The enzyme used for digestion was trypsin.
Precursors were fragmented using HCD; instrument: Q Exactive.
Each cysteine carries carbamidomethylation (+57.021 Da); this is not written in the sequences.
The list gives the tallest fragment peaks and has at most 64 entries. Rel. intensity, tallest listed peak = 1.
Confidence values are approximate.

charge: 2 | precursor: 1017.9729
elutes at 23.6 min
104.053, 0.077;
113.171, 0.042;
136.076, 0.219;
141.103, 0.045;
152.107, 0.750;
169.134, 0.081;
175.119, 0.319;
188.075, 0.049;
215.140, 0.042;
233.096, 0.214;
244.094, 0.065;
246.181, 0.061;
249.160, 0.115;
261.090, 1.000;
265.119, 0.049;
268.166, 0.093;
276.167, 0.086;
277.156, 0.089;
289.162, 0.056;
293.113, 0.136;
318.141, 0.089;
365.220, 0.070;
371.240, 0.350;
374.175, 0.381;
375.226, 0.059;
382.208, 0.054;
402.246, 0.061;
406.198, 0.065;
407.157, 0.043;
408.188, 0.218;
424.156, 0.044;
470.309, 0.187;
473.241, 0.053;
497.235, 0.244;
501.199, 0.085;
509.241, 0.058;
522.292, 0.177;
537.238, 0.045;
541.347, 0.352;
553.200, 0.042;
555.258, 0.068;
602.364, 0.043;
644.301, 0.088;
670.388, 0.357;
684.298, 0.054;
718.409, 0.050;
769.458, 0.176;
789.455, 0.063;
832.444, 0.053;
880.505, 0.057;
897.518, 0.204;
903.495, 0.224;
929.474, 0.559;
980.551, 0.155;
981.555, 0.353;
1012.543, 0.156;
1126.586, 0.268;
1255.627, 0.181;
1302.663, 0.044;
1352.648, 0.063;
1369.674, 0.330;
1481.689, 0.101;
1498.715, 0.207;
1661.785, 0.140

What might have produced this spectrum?
MEIYENENDQVEAVK[Crotonyl]R
Match probability: 99%
Also possible: none

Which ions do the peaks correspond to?
175.12 y(1)+ | 371.24 y(2)+ | 470.31 y(3)+ | 541.35 y(4)+ | 670.39 y(5)+ | 769.46 y(6)+ | 897.52 y(7)+ | 1012.54 y(8)+ | 1126.59 y(9)+ | 1255.63 y(10)+ | 1369.67 y(11)+ | 1498.72 y(12)+ | 1661.79 y(13)+ | 261.09 b(2)+ | 374.18 b(3)+ | 537.24 b(4)+ | 1352.65 y(11)-NH3+ | 1481.69 y(12)-NH3+ | 233.10 a(2)+ | 509.24 a(4)+ | 244.09 int EN | 249.16 int IY-CO | 265.12 int YE-CO | 277.16 int IY | 293.11 int YE | 406.20 int EIY | 407.16 int YEN | 104.05 imm. M | 136.08 imm. Y

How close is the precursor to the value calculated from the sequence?
The calculated m/z equals 1017.9755; accordingly, the error equals -2.5 ppm.

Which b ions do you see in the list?
b2, b3 and b4.